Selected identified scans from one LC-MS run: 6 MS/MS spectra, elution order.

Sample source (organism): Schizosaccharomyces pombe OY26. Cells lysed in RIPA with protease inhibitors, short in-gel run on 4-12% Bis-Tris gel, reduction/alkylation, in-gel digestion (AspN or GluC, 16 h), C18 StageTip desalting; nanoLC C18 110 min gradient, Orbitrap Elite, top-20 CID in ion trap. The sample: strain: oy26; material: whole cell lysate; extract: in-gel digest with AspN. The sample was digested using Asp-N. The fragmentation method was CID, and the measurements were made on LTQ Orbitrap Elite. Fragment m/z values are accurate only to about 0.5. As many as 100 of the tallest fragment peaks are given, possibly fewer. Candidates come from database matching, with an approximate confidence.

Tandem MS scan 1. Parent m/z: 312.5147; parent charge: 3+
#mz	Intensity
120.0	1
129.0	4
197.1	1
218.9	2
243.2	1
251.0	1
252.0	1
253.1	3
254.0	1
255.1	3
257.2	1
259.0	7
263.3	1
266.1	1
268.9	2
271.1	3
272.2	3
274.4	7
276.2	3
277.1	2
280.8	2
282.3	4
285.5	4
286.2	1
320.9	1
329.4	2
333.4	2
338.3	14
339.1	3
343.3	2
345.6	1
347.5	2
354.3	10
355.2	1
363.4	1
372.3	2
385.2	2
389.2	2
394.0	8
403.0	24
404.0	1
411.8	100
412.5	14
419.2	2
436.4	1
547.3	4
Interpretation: DRFKKEI
Chance of being right: 99%
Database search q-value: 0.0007
Annotated peaks:
547.3  b4
338.3  b5²⁺
403.0  b6²⁺
372.3  y3-NH3
255.1  b2-NH3
394.0  b6-H2O²⁺

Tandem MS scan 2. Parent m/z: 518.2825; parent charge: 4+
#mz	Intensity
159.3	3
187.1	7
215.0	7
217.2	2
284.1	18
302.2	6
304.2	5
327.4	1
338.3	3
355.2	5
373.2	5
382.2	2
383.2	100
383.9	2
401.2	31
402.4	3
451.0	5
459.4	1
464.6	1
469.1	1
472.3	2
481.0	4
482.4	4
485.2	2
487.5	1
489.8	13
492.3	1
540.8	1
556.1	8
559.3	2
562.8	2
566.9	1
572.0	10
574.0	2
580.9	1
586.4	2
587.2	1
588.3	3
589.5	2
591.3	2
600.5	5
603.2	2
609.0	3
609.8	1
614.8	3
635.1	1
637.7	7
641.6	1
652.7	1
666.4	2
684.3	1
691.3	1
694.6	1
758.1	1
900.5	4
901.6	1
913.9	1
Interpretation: DNKPTKIYPLPHC(cam)FIVK
Chance of being right: 90%
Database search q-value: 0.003
Annotated peaks:
900.5  y7
637.7  y10²⁺
572.0  y14³⁺
481.0  b8²⁺
901.6  y7+i

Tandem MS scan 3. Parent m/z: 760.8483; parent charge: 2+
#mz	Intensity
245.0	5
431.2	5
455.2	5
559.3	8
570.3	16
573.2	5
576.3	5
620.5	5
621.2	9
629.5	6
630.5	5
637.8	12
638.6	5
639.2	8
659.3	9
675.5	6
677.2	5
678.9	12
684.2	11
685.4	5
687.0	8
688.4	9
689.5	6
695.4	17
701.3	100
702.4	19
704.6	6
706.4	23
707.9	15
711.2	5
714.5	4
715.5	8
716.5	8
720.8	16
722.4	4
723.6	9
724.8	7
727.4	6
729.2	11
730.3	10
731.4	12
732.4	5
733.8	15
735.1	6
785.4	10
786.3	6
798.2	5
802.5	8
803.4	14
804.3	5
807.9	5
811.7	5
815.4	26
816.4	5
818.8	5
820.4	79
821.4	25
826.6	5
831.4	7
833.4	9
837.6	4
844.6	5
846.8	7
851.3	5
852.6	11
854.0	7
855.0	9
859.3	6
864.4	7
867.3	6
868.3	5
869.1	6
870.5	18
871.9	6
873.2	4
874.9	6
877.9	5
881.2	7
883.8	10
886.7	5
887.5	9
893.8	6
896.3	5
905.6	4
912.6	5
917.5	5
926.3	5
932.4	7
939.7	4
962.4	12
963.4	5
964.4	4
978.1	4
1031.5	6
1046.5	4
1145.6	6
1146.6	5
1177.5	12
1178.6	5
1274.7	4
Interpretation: DEVSKFNPNNEDL
Chance of being right: 99%
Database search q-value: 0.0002
Annotated peaks:
701.3  y6
815.4  y7
962.4  y8
1177.5  y10
245.0  b2
431.2  b4
559.3  b5
706.4  b6
820.4  b7
917.5  b8
1031.5  b9
1145.6  b10
1274.7  b11
637.8  b11²⁺
695.4  b12²⁺
688.4  b6-H2O
803.4  b7-NH3
702.4  y6+i
804.3  b7-NH3+i
816.4  y7+i
821.4  b7+i
963.4  y8+i
1146.6  b10+i
1178.6  y10+i

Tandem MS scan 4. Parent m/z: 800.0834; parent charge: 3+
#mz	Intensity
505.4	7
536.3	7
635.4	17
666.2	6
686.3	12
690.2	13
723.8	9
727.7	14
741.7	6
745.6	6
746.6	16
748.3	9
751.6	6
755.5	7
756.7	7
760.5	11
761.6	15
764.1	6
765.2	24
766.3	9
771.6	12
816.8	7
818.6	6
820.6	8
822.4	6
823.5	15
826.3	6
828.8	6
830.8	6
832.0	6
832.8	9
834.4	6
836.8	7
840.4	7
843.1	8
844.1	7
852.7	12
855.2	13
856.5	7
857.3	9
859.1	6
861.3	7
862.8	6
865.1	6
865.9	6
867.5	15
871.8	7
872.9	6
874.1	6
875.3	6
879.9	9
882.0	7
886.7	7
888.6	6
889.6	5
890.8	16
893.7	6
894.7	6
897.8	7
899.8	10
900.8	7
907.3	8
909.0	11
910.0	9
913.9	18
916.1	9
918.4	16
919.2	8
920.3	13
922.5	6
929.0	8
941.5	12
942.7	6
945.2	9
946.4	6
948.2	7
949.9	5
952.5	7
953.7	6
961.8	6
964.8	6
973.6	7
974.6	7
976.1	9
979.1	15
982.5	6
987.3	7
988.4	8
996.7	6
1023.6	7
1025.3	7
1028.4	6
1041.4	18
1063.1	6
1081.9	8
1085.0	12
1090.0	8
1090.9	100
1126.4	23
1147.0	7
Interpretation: DRATELPLILQQISEQNMVAE
Chance of being right: 90%
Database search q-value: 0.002
Annotated peaks:
907.3  y8
686.3  b6
690.2  b12²⁺
746.6  b13²⁺
918.4  b16²⁺
1041.4  b18²⁺
1090.9  b19²⁺
1126.4  b20²⁺

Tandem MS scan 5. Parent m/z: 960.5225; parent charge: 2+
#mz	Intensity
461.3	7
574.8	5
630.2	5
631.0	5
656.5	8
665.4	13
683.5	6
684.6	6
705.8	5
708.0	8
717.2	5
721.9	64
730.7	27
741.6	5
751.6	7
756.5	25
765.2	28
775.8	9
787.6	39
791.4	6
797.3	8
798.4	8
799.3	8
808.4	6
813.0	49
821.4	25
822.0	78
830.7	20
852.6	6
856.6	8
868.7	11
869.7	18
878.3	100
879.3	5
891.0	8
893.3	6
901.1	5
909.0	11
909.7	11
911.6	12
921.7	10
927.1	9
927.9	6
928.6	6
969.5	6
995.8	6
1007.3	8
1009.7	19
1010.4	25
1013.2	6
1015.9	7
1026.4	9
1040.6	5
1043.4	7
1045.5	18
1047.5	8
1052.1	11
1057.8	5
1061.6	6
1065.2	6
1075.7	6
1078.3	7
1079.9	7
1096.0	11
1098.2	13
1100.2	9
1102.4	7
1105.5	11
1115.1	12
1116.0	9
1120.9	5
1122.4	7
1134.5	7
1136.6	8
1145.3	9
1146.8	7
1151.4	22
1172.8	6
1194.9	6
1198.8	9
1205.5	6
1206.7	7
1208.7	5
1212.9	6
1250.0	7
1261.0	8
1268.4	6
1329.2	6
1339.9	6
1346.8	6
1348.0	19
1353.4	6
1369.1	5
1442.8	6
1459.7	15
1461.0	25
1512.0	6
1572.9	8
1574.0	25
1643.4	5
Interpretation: DNAIIEAALGKYSILSIE
Chance of being right: 90%
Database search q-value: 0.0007
Annotated peaks:
461.3  y4
1009.7  y9
656.5  b6
911.6  b9
1346.8  b13
1459.7  b14
730.7  b14²⁺
1572.9  b15
830.7  b16²⁺
1442.8  b14-NH3
878.3  b17-H2O²⁺

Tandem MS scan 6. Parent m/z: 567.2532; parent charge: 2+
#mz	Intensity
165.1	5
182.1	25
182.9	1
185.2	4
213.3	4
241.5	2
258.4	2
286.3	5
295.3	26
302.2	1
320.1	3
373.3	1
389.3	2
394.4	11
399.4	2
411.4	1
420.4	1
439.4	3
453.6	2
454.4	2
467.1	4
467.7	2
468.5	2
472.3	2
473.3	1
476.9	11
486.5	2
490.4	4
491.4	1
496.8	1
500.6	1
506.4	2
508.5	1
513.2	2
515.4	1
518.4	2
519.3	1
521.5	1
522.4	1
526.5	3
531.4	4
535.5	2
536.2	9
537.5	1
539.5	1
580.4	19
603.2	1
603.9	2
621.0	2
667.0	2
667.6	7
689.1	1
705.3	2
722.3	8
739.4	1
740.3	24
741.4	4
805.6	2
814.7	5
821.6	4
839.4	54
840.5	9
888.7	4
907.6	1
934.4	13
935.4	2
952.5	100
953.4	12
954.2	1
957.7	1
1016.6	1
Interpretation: DGM(ox)FSWVLY
Chance of being right: 99%
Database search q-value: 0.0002
Annotated peaks:
182.1  y1
295.3  y2
394.4  y3
580.4  y4
667.6  y5
320.1  b3
467.1  b4
740.3  b6
839.4  b7
952.5  b8
536.2  b5-H2O
722.3  b6-H2O
821.6  b7-H2O
934.4  b8-H2O
741.4  b6+i
840.5  b7+i
935.4  b8-H2O+i
953.4  b8+i